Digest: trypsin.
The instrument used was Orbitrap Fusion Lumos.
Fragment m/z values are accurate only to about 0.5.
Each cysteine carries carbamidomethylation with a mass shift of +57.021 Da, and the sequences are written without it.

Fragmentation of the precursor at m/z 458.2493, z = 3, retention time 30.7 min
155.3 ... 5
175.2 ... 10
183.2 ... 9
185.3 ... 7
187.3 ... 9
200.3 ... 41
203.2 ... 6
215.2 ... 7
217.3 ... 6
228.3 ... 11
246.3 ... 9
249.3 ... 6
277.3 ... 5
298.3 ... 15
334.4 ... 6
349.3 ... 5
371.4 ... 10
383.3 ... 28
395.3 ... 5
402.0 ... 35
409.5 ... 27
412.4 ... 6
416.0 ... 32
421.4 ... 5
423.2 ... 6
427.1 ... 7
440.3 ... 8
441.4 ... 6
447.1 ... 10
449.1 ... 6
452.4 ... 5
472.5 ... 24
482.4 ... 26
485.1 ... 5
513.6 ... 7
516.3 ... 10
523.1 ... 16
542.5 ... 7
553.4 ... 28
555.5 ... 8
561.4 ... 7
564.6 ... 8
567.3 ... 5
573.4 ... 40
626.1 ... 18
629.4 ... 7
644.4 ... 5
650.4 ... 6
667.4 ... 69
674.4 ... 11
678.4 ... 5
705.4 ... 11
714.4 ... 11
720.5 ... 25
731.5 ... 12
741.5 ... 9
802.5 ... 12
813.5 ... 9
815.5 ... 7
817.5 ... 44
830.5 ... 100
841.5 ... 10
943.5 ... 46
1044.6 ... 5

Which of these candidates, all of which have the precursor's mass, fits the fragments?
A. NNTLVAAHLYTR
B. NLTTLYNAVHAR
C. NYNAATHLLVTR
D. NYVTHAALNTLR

The answer is NLTTLYNAVHAR, option B. In terms of matched b and y ions, the counts are 4 for A, 18 for B, 2 for C and 2 for D.

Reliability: almost certain
Peak labels: 175.2 = y1, 200.3 = a2, 228.3 = b2, 246.3 = y2, 334.4 = y6^2, 383.3 = y3, 402.0 = b7-H2O^2, 412.4 = b4-H2O, 416.0 = y7^2, 472.5 = y8^2, 482.4 = y4, 523.1 = y9^2, 553.4 = y5, 555.5 = b10-H2O^2, 573.4 = y10^2, 650.4 = y6-NH3, 667.4 = y6, 802.5 = b7-H2O, 813.5 = y7-NH3, 830.5 = y7, 943.5 = y8, 1044.6 = y9